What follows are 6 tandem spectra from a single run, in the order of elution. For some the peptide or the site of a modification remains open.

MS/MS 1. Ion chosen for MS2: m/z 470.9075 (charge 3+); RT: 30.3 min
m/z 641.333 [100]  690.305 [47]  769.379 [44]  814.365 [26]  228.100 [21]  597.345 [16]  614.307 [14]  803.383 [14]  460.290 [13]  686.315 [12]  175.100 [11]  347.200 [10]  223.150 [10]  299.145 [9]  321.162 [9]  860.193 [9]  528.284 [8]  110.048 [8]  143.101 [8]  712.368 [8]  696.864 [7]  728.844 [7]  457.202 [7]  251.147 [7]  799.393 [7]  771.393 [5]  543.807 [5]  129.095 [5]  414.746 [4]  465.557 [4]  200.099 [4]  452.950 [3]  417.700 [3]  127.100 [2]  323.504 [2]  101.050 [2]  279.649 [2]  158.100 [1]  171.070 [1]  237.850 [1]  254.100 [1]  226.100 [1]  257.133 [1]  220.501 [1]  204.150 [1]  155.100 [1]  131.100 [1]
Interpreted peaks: 347.200 [y3 +TAR], 460.290 [y4 +I], 597.345 [y5 +H], 457.202 [b3 +(cam)-REN], 686.315 [b5 +TQ], 814.365 [b6 +Q]
Candidate: (cam)-RENTQQHITAR (tentative); alternatively RE(cam)NTQQHITAR (speculative)
Same sequence; the site is what is uncertain.

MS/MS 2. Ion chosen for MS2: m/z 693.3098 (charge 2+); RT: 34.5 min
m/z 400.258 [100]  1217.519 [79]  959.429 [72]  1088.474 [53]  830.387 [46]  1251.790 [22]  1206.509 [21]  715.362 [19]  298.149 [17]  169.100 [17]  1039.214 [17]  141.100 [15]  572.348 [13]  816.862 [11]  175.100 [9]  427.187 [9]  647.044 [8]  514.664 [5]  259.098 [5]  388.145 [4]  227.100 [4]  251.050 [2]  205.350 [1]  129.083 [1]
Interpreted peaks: 400.258 [y3 +PKR], 715.362 [y6 +EAD], 830.387 [y7 +D], 959.429 [y8 +E], 1088.474 [y9 +E], 1217.519 [y10 +E], 169.100 [b2 +(+26)-AA], 427.187 [b4 +EE], 141.100 [a2]
Candidate: (+26)-AAEEEDEADPKR (fair)

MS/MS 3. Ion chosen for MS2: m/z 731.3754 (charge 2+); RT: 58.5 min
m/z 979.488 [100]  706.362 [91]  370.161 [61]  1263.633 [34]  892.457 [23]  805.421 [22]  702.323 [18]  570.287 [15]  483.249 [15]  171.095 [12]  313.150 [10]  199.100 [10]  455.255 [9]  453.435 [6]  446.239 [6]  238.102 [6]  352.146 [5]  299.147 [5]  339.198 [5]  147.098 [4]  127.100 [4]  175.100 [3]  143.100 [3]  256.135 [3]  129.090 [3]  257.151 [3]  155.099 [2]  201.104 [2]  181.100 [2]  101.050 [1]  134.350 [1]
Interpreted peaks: 706.362 [y8], 805.421 [y9 +V], 892.457 [y10 +S], 979.488 [y11 +S], 1263.633 [y15], 199.100 [b2 +(+26)-AT], 256.135 [b3 +G], 313.150 [b4 +G], 370.161 [b5 +G], 483.249 [b6 +L], 570.287 [b7 +S], 181.100 [b2-18], 352.146 [b5-18], 455.255 [a6]
Candidate: (+26)-ATGGGLSSVGGGSSTIK (good)
Matched intensity: 83%

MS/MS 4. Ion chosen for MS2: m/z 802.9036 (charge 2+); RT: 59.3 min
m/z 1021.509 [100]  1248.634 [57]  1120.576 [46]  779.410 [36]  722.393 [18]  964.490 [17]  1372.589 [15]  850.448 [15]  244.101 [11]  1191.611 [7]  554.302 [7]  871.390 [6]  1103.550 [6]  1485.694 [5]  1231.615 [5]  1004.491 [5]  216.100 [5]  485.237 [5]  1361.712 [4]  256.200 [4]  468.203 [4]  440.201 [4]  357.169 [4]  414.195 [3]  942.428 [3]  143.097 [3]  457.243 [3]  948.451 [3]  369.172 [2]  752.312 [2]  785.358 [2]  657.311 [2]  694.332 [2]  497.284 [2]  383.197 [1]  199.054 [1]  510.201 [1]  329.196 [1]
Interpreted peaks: 329.196 [y3 +GPR], 497.284 [y5 +PA], 554.302 [y6 +G], 722.393 [y8 +PA], 779.410 [y9 +G], 850.448 [y10 +A], 964.490 [y11 +N], 1021.509 [y12 +G], 1120.576 [y13 +V], 1191.611 [y14 +A], 1248.634 [y15 +G], 1361.712 [y16 +I], 357.169 [b3 +(cam)-GEI], 414.195 [b4 +G], 485.237 [b5 +A], 383.197 [y4-17], 1004.491 [y12-17], 1103.550 [y13-17], 1231.615 [y15-17], 216.100 [a2], 457.243 [a5]
Candidate: (cam)-GEIGAVGNAGPAGPAGPR (tentative); alternatively GE(cam)IGAVGNAGPAGPAGPR (speculative)
Same sequence; the site is what is uncertain.

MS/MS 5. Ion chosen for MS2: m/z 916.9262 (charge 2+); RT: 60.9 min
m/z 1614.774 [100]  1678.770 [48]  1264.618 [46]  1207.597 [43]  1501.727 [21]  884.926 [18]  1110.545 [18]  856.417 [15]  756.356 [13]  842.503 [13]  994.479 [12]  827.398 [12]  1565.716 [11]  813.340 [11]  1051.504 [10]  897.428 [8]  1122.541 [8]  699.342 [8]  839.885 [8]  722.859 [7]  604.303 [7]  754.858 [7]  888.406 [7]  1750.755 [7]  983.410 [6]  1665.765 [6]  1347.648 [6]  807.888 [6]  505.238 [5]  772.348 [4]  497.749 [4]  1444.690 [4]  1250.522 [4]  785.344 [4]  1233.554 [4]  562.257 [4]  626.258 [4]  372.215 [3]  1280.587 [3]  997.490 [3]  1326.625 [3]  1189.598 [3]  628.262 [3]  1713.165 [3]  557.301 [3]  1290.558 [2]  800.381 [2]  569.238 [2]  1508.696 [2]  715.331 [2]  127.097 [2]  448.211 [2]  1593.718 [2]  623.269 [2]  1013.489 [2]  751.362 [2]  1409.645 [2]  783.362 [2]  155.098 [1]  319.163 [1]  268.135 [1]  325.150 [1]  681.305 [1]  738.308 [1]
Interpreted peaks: 319.163 [y3 +SGR], 448.211 [y4 +E], 505.238 [y5 +G], 699.342 [y7 +PP], 756.356 [y8 +G], 827.398 [y9 +A], 997.490 [y11 +GL], 1110.545 [y12 +P(ox)], 1207.597 [y13 +P], 604.303 [y13^2], 1264.618 [y14 +G], 1508.696 [y16 +PM(ox)], 754.858 [y16^2], 1565.716 [y17 +G], 783.362 [y17^2], 1678.770 [y18 +P(ox)], 839.885 [y18^2], 888.406 [y19^2 +P], 268.135 [b3 +GPP(ox)], 325.150 [b4 +G], 569.238 [b6 +PM(ox)], 626.258 [b7 +G], 681.305 [y7-18], 1189.598 [y13-18], 1347.648 [y15-64], 1444.690 [y16-64], 722.859 [y16-64^2], 1501.727 [y17-64], 751.362 [y17-64^2], 1614.774 [y18-64], 807.888 [y18-64^2], 856.417 [y19-64^2], 562.257 [b7-64], 772.348 [b9-64], 1013.489 [b12-64], 884.926 [parent-64^2]
Candidate: GPP(ox)GPM(ox)GPP(ox)GLAGPPGESGR (tentative); alternatively GPP(ox)GP(ox)MGPP(ox)GLAGPPGESGR (speculative)
Same sequence; the site is what is uncertain.

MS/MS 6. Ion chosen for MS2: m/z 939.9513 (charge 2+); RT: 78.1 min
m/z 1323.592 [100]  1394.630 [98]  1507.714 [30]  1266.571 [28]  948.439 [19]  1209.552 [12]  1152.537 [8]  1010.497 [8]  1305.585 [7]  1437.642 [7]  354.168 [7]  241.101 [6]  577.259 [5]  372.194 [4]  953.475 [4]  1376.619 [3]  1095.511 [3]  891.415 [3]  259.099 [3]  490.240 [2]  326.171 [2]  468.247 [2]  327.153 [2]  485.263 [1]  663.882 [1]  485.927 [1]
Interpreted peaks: 490.240 [y6], 577.259 [y7 +S], 891.415 [y11], 948.439 [y12 +G], 1095.511 [y13 +F], 1152.537 [y14 +G], 1209.552 [y15 +G], 1266.571 [y16 +G], 1323.592 [y17 +G], 1394.630 [y18 +A], 1507.714 [y19 +L], 259.099 [b3 +(cam)-GGS], 372.194 [b4 +L], 485.263 [b5 +L], 1305.585 [y17-18], 1376.619 [y18-18], 354.168 [b4-18]
Candidate: (cam)-GGSLLAGGGGFGGGSLSGGGGSR (tentative)

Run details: The biological material was derived from Homo sapiens. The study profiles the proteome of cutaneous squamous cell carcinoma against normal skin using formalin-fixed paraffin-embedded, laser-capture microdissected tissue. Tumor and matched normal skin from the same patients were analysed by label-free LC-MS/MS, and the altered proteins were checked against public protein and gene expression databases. The sample: material: skin tissue, formalin-fixed paraffin-embedded, laser-capture microdissected; clinical group: cutaneous squamous cell carcinoma tumor. Protease: trypsin. The instrument used was LTQ Orbitrap.